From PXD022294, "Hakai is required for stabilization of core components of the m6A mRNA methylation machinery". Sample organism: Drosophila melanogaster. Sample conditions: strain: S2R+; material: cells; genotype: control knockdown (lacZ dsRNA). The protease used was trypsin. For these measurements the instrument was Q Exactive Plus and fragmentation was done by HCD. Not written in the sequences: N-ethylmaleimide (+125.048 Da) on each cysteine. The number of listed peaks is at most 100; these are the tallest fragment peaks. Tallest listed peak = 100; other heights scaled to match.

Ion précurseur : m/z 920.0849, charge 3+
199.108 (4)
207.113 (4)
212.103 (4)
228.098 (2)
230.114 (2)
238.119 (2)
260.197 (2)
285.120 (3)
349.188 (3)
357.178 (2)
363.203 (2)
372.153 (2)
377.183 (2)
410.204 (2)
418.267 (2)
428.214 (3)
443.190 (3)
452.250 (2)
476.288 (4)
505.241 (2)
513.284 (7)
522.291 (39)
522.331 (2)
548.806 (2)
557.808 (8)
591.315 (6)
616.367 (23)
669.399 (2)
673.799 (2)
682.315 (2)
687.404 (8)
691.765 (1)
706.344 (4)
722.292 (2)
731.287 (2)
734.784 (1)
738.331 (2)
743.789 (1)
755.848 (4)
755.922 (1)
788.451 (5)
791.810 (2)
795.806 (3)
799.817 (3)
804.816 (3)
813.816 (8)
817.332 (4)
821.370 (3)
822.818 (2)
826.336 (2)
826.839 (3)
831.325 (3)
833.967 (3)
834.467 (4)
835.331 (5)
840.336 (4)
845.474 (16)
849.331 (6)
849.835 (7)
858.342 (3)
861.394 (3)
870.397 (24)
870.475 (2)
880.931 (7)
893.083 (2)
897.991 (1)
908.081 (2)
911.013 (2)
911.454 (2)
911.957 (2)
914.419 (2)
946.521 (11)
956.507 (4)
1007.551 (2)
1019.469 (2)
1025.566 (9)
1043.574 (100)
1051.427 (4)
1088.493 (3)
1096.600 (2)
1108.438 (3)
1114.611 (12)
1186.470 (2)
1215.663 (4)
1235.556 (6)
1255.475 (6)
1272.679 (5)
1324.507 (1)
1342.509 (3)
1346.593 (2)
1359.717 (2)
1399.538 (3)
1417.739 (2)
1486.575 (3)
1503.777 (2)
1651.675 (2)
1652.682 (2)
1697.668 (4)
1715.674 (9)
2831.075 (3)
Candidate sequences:
  SFKLDDDDDGM[+15.9949]SGSGTAPTGTAPTGTIK - 99%
Elemental formula: C113H180N30O48S; Backbone bonds with an ion: 21 of 27; Observed mass: 2757.233 Da; Residues whose order the peaks leave open: S1-K3, P23-T24, G25-T26, I27-K28
Assignments: y2 +IK 260.197 | y4 +GT 418.267 | y6 +PT 616.367 | y7 +A 687.404 | y8 +T 788.451 | y9 +G 845.474 | y10 +T 946.521 | y11 +P 1043.574 | y11(2+) 522.291 | y12 +A 1114.611 | y12(2+) 557.808 | y13 +T 1215.663 | y14 +G 1272.679 | y15 +S 1359.717 | y17 +SG 1503.777 | b3 +SFK 363.203 | b4 +L 476.288 | b5 +D 591.315 | b6 +D 706.344 | b7 +D 821.370 | b9 +DD 1051.427 | b10 +G 1108.438 | b11 +M[+15.9949] 1255.475 | b12 +S 1342.509 | b13 +G 1399.538 | b14 +S 1486.575 | b14(2+) 743.789 | b16(2+) +GT 822.818 | b17 +A 1715.674 | b17(2+) 858.342 | y7-H2O 669.399 | y11-H2O 1025.566 | y11-H2O(2+) 513.284 | y12-H2O 1096.600 | y12-H2O(2+) 548.806 | b12-H2O 1324.507 | b13-NH3(2+) 691.765 | b14-H2O(2+) 734.784 | b16-H2O(2+) 813.816 | b17-CH4SO 1651.675 | b17-H2O 1697.668 | b17-H2O(2+) 849.331 | b17-NH3(2+) 849.835 | a2 207.113 | p-NH3(3+) 914.419 | internal PT 199.108 | internal GTA-H2O 212.103 | internal GTA 230.114 | internal PTGT 357.178 | internal PTGTA 428.214 | b17-CH4SO iso1 1652.682